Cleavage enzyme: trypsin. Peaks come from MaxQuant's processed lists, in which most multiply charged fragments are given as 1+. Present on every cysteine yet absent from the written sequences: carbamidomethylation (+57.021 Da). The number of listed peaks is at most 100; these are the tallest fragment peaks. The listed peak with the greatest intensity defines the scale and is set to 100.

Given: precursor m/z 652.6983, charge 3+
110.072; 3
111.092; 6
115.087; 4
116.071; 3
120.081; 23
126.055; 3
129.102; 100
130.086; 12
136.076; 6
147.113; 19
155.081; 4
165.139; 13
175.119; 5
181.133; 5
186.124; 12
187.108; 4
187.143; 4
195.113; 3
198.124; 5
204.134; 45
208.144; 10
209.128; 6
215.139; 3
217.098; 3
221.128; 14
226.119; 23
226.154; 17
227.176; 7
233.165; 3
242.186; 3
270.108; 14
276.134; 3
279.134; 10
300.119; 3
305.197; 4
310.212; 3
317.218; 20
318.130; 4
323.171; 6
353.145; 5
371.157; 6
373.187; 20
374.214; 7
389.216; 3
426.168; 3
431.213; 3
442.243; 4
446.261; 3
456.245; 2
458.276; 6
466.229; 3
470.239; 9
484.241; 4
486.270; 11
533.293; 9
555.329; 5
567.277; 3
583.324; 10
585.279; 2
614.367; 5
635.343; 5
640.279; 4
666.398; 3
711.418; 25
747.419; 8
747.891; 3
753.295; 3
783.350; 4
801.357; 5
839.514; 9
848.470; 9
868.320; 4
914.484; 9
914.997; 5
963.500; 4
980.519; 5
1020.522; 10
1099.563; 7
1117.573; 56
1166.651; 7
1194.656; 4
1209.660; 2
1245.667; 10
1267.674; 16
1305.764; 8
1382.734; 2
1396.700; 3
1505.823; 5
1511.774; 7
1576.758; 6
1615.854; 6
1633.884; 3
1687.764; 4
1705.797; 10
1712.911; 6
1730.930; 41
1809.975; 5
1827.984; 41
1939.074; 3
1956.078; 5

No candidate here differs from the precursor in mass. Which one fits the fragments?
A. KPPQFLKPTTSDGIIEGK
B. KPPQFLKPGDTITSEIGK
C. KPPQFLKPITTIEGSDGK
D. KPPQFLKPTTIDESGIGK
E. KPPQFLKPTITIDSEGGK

KPPQFLKPGDTITSEIGK, labeled B.

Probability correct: 0.99
Fragment matches:
  120.081 immonium F
  129.102 y1-H2O
  130.086 y1-NH3
  147.113 y1
  155.081 internal-PG
  186.124 y2-H2O
  187.108 y2-NH3
  187.143 internal-TI-CO
  195.113 internal-PP
  198.124 internal-PQ-CO
  204.134 y2
  208.144 b2-H2O
  209.128 b2-NH3
  215.139 internal-TI
  226.119 internal-PQ
  226.154 b2
  242.186 internal-LK
  270.108 internal-PGD
  276.134 internal-QF
  300.119 internal-TSE-H2O
  305.197 b3-H2O
  317.218 y3
  318.130 internal-TSE
  323.171 internal-PPQ
  371.157 internal-PGDT
  373.187 internal-PQF
  374.214 y7++
  389.216 internal-QFL
  431.213 internal-DTIT
  446.261 y4
  470.239 internal-PPQF
  484.241 internal-PGDTI
  486.270 internal-PQFL
  533.293 y5
  583.324 internal-PPQFL
  614.367 internal-PQFLK
  711.418 b6
  747.419 y7
  839.514 b7
  848.470 y8
  963.500 y9
  1020.522 y10
  1099.563 y11-H2O
  1117.573 y11
  1209.660 b11
  1245.667 y12
  1505.823 y14
  1615.854 y15-H2O
  1633.884 y15
  1712.911 y16-H2O
  1730.930 y16
  1809.975 b17
  1827.984 y17
  1956.078 p